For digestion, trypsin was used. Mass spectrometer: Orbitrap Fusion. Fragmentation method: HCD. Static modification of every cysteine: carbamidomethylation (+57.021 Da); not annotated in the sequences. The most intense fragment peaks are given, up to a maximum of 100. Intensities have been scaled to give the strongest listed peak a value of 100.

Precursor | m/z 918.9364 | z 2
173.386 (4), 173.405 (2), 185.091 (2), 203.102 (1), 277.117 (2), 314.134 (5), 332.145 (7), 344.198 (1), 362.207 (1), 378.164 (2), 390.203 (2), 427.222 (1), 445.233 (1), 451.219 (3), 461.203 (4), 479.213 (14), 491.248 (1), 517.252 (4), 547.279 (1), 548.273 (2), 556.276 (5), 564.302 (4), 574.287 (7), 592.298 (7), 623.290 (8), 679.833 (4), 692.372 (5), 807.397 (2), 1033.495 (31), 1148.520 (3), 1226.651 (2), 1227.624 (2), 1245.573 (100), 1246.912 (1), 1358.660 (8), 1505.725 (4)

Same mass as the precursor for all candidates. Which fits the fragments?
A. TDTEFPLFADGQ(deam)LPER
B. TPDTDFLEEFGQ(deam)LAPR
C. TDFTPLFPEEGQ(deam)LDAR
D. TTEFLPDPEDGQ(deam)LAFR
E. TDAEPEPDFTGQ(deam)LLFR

Best fit: D

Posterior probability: 90%
Peak labels: y6 = 692.372, y7 +D = 807.397, y9 +PE = 1033.495, y9++ = 517.252, y10 +D = 1148.520, y11 +P = 1245.573, y11++ = 623.290, y12 +L = 1358.660, y12++ = 679.833, y13 +F = 1505.725, b2 +TT = 203.102, b3 +E = 332.145, b4 +F = 479.213, b5 +L = 592.298, b2-H2O = 185.091, b3-H2O = 314.134, b4-H2O = 461.203, b5-H2O = 574.287, a4 = 451.219, a5 = 564.302, EF internal = 277.117, TEF internal = 378.164, EFL internal = 390.203, TEFL internal = 491.248